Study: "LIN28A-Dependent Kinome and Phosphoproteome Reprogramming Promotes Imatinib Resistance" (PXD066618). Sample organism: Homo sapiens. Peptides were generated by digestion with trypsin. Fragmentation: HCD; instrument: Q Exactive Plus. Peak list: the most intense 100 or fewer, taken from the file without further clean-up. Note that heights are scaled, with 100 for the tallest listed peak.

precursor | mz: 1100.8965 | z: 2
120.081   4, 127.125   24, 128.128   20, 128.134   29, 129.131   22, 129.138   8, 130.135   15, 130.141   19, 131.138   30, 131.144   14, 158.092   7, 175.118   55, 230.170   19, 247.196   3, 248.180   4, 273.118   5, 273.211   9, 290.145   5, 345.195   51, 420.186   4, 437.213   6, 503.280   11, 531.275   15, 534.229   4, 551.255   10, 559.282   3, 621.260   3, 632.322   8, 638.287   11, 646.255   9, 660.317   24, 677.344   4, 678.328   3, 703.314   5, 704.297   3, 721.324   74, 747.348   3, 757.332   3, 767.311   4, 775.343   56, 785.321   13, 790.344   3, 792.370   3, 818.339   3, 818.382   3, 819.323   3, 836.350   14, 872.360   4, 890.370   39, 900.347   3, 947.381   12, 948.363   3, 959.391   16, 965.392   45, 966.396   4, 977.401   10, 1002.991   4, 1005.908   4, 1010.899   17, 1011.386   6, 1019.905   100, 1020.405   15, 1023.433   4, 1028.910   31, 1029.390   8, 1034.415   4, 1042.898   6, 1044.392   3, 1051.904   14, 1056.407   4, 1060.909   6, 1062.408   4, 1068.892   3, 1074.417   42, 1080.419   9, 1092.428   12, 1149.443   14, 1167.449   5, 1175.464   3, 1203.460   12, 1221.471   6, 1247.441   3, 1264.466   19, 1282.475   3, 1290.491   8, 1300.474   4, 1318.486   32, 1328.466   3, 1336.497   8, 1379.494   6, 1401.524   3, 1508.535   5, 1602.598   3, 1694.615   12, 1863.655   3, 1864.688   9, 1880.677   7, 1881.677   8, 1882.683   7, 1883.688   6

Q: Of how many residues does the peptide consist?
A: Number of residues: 15.

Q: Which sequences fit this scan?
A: [+229.1629]-DWEDDS[+79.9663]DEDM[+15.9949]SNFDR [99%]

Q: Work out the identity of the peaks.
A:
ion	m/z
F immonium	120.081
tag reporter	127.125
tag reporter	128.128
tag reporter	128.134
tag reporter	129.131
tag reporter	129.138
tag reporter	130.135
tag reporter	130.141
tag reporter	131.138
tag reporter	131.144
y1-NH3	158.092
y1	175.118
cleaved tag	230.170
y2-NH3	273.118
y2	290.145
b1	345.195
y3-NH3	420.186
y3	437.213
a2	503.280
b2	531.275
y4-NH3	534.229
y4	551.255
y5-NH3	621.260
a3	632.322
y5	638.287
b3	660.317
y6-CH4SO	721.324
a4	747.348
b4-H2O	757.332
y6-H2O	767.311
b4	775.343
y6	785.321
y7-CH4SO	836.350
b5-H2O	872.360
b5	890.370
y7	900.347
b6-H3PO4	959.391
y8-CH4SO	965.392
y8-CH4SO M+1	966.396
y8-H2O	1011.386
y8	1029.390
precursor-H3PO4 2+	1051.904
precursor-CH4SO 2+	1068.892
b7-H3PO4	1074.417
y9-CH4SO	1080.419
b8-H3PO4	1203.460
b9-H3PO4	1318.486
y11-H3PO4	1328.466

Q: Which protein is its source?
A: Prostaglandin E synthase 3 (PTGES3, Q15185), residues 108 to 122.

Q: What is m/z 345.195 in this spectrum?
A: The peak at m/z 345.195 is b1: the first residue (D), charge 1+.

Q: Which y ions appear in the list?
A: y1, y2, y3, y4, y5, y6, y7 and y8.